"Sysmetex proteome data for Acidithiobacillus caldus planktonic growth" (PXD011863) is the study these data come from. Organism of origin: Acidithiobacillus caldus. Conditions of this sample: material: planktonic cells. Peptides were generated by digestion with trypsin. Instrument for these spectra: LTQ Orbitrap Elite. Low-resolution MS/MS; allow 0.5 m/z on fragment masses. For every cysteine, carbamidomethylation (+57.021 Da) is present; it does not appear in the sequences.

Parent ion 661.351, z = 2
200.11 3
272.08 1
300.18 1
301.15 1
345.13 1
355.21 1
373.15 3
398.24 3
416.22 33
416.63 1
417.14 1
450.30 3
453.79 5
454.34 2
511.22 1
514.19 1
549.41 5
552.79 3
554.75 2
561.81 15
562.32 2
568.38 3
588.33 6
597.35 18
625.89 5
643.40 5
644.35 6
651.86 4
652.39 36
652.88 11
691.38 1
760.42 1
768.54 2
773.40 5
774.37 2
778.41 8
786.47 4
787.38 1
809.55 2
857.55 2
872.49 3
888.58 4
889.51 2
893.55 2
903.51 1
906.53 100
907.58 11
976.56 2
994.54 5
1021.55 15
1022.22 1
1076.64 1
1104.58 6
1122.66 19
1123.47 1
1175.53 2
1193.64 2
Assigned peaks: 200.11 is b2, 398.24 is b4-H2O, 416.22 is b4, 450.30 is y3, 453.79 is y7^2+, 549.41 is y4, 552.79 is y9-H2O^2+, 561.81 is y9^2+, 588.33 is b10^2+, 625.89 is y10^2+, 644.35 is b6, 652.39 is parent-H2O^2+, 773.40 is b7, 774.37 is b7 M+1, 809.55 is y6, 872.49 is b8, 888.58 is y7-H2O, 906.53 is y7, 907.58 is y7 M+1, 1021.55 is y8, 1104.58 is y9-H2O, 1122.66 is y9, 1123.47 is y9 M+1, 1175.53 is b10
Interpretation: AKTDPMEVFRK [0.99]
Modified residues: none
Formula: C58H96N16O17S
Intensity explained: 76%
Bonds covered: 9 of 10
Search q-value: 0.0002
Protein match: Small ribosomal subunit protein uS7 (rpsG, A0A1E7YQM9)
Organism: Acidithiobacillus caldus
Measured neutral mass: 1320.687 Da